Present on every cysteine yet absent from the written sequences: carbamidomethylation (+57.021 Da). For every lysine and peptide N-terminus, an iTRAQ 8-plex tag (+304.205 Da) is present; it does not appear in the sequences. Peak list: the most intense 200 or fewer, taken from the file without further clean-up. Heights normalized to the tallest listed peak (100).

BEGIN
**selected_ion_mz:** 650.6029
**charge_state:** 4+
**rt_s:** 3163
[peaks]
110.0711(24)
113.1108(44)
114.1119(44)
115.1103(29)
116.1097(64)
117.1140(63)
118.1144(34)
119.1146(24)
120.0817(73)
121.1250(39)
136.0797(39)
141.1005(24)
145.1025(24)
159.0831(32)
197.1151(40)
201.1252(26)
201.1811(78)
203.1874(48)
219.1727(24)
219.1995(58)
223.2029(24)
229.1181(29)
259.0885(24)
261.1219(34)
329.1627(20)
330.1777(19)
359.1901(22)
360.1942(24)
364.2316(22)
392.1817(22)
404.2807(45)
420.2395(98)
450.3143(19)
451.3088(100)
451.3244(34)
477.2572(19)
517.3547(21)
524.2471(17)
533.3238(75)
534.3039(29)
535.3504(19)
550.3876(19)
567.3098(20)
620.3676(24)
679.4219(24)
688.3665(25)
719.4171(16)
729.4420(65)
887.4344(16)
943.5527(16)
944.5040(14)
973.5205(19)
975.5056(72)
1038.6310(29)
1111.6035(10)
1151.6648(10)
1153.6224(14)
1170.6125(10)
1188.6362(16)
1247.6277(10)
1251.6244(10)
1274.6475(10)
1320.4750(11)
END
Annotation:
420.2395	b1
533.3238	b2
975.5056	b6
729.4420	b4
116.1097	reporter
117.1140	reporter
113.1108	reporter
114.1119	reporter
451.3244	y1
118.1144	reporter
115.1103	reporter
1038.6310	y6
360.1942	internal PYV
679.4219	y3
119.1146	reporter
359.1901	internal ITGS
392.1817	internal YVE
550.3876	y2
1153.6224	y7
Candidate sequences:
1. DLPVMDITGSLDPYVEVK	high
Molecular formula: C103[13C]14H191N25[15N]2O36S
Theoretical neutral mass: 2598.4076 Da
Precursor mass error: -9.7 ppm
Cleavages seen: 9 of 17
Precursor neutral mass: 2598.382 Da
Order taken from the database: P3-V4, M5-D6, I7-L11, P13-V15

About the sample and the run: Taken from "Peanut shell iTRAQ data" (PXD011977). Sample origin: Arachis hypogaea. The sample was digested using trypsin. Recorded on TripleTOF 5600.